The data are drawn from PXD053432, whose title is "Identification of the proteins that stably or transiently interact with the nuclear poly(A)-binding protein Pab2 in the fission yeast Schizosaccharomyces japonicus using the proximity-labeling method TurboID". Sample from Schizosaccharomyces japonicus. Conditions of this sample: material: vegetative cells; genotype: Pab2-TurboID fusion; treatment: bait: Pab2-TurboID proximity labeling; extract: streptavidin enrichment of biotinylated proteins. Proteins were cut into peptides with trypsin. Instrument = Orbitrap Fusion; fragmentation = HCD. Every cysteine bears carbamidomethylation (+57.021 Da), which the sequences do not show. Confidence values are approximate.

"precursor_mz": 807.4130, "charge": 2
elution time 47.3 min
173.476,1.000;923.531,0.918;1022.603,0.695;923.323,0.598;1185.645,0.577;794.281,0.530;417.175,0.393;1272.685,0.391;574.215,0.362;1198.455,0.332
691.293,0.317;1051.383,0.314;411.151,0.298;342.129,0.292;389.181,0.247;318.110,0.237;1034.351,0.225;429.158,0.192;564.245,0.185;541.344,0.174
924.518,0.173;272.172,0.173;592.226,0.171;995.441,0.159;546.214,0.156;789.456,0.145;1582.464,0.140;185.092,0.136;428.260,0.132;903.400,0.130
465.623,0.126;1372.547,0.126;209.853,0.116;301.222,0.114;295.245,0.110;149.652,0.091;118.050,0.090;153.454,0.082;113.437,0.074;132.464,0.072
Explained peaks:
m/z 272.172: y2
m/z 428.260: y4
m/z 541.344: y5
m/z 923.531: y9
m/z 1022.603: y10
m/z 1185.645: y11
m/z 1272.685: y12
m/z 342.129: b3
m/z 429.158: b4
m/z 592.226: b5
m/z 691.293: b6
m/z 411.151: b4-H2O
m/z 574.215: b5-H2O
m/z 185.092: a2
Best hit: DPESYVDPAVLGVPR
Certainty: very high
Modifications: none | Monoisotopic mass: 1612.8097 Da | Share of listed intensity explained: 45% | Backbone bonds with an ion: 7 of 14 | Protein's organism: Schizosaccharomyces japonicus